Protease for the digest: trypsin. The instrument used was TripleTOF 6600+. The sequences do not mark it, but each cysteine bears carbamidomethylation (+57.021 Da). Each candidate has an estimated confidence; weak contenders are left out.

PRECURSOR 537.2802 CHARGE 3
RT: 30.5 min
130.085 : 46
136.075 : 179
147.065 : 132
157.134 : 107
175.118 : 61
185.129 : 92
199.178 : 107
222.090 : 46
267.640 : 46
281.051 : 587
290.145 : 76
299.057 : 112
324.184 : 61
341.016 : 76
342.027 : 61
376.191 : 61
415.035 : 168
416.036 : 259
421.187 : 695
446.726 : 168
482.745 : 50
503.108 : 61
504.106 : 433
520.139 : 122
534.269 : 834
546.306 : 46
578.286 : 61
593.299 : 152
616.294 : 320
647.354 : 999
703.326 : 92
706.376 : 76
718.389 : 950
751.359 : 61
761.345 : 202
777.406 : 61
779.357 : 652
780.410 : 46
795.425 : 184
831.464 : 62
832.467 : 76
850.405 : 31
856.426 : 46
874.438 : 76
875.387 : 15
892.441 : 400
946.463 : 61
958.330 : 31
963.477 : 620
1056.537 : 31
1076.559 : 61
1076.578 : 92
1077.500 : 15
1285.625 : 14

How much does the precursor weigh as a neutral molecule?
(m/z − 1.00728) × 3 = 1608.819 Da.

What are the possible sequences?
DAKTEAYLAILMDR (confidence 99%)

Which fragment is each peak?
imm. Y 136.075
internal-LA-CO 157.134
y1 175.118
internal-LA 185.129
y4²⁺ 267.640
y2 290.145
y5²⁺ 324.184
y3 421.187
b8²⁺ 446.726
y4 534.269
b6 616.294
y5 647.354
y6 718.389
a7 751.359
b7-H2O 761.345
b7 779.357
y7 831.464
b8-H2O 874.438
b8 892.441
b9-NH3 946.463
b9 963.477
b10 1076.559

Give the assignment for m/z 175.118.
The signal at m/z 175.118 corresponds to y1, namely the last residue (R), charge 1+.